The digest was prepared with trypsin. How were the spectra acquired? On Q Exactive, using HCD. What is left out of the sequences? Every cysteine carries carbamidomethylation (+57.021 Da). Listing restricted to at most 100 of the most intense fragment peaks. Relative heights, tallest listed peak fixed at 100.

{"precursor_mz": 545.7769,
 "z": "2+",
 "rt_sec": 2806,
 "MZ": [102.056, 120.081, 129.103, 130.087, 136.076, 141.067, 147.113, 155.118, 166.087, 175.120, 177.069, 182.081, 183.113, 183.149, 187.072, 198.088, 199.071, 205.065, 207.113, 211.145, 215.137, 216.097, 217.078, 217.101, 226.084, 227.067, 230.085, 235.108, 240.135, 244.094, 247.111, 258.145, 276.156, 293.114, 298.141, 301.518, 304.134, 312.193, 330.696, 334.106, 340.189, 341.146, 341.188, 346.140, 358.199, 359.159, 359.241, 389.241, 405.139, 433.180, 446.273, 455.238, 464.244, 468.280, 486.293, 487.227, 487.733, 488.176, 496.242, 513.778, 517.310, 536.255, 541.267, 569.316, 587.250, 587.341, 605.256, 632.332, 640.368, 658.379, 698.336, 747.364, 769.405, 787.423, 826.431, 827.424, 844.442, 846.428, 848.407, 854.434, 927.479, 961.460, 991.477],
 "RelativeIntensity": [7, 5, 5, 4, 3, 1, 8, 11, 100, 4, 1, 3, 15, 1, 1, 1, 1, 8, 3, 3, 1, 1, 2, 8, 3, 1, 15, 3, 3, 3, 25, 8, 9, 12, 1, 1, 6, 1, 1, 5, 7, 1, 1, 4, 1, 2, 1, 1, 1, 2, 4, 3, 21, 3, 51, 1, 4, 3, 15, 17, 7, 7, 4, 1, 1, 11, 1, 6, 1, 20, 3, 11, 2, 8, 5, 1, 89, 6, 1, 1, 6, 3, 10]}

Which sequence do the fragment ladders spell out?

The precursor sits at m/z 545.7769 with charge 2+, so the neutral mass is 1089.539 Da.

y-ion series, C-terminus onward, starting at 19.018 (water plus a proton):
y1 147.113: +128.095 = K
y2 276.156: +129.043 = E
y3 389.241: +113.085 = L/I
y4 486.293: +97.052 = P
y5 587.341: +101.048 = T
y6 658.379: +71.038 = A
y7 787.423: +129.044 = E
y8 844.442: +57.019 = G
y9 991.477: +147.035 = M(+15.99)
Step from the last y ion to MH+: 99.07 = V

We read the b series from the N-terminus, starting from a proton (1.007):
b2 247.111: +246.104 = a gap that fits M(+15.99) + V (order open)
b3 304.134: +57.023 = G
b4 433.180: +129.046 = E
b6 605.256: +172.076 = a gap that fits A + T (order open)

The matched peptide is VM(ox)GEATPLEK, calculated mass 1089.538 Da. The mass differences alone cannot distinguish L from I.

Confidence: 0.99
Annotation: 102.056 (Imm-E); 129.103 (y1-H2O); 130.087 (y1-NH3); 147.113 (y1); 177.069 (internal-M(ox)G-CO); 183.113 (b2-CH4SO); 183.149 (internal-PL-CO); 187.072 (internal-GE); 205.065 (internal-M(ox)G); 211.145 (internal-PL); 240.135 (b3-CH4SO); 247.111 (b2); 258.145 (y2-H2O); 276.156 (y2); 304.134 (b3); 312.193 (internal-TPL); 334.106 (internal-M(ox)GE); 340.189 (internal-PLE); 359.159 (internal-GEAT); 389.241 (y3); 433.180 (b4); 464.244 (y9-CH4SO²⁺); 468.280 (y4-H2O); 486.293 (y4); 487.733 (y9-NH3²⁺); 496.242 (y9²⁺); 513.778 (parent-CH4SO²⁺); 541.267 (b6-CH4SO); 587.250 (b6-H2O); 587.341 (y5); 605.256 (b6); 640.368 (y6-H2O); 658.379 (y6); 769.405 (y7-H2O); 787.423 (y7); 826.431 (y8-H2O); 827.424 (y8-NH3); 844.442 (y8); 927.479 (y9-CH4SO); 991.477 (y9)